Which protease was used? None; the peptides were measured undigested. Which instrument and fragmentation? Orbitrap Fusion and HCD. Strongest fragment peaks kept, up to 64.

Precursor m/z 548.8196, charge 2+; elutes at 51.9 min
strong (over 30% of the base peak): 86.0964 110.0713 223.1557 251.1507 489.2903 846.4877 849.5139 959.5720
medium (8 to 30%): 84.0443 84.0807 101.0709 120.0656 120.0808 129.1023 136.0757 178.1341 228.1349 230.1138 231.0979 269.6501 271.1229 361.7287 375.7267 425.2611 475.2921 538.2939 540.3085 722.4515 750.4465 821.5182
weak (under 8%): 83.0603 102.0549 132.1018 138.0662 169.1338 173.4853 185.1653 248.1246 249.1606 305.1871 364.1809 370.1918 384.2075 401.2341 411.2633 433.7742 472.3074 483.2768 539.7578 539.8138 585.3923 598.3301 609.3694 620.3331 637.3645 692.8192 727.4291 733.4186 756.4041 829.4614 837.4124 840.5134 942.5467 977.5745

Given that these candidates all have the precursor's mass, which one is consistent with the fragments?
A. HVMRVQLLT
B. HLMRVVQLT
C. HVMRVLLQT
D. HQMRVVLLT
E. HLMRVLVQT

Option E. Totals of matched b and y ions: 4 for A, 9 for B, 7 for C, 4 for D and 14 for E.

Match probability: 99%
Assignments: 110.0713 is imm H, 846.4877 is y7, 86.0964 is imm L/I, 849.5139 is b7, 251.1507 is b2, 959.5720 is y8, 223.1557 is a2, 489.2903 is b8^2, 821.5182 is a7, 750.4465 is b6, 84.0443 is imm Q-NH3, 375.7267 is b6^2, 425.2611 is b7^2, 230.1138 is y2-H2O, 101.0709 is imm Q, 231.0979 is y2-NH3, 269.6501 is b4^2, 540.3085 is prec-NH3^2, 722.4515 is a6, 538.2939 is b4, 228.1349 is internal VQ, 120.0656 is y1, 637.3645 is b5, 539.8138 is prec-H2O^2, 102.0549 is y1-H2O, 609.3694 is a5, 248.1246 is y2, 364.1809 is b3-H2O, 942.5467 is y8-NH3, 977.5745 is b8, 829.4614 is y7-NH3, 733.4186 is b6-NH3, 401.2341 is internal LMR, 620.3331 is b5-NH3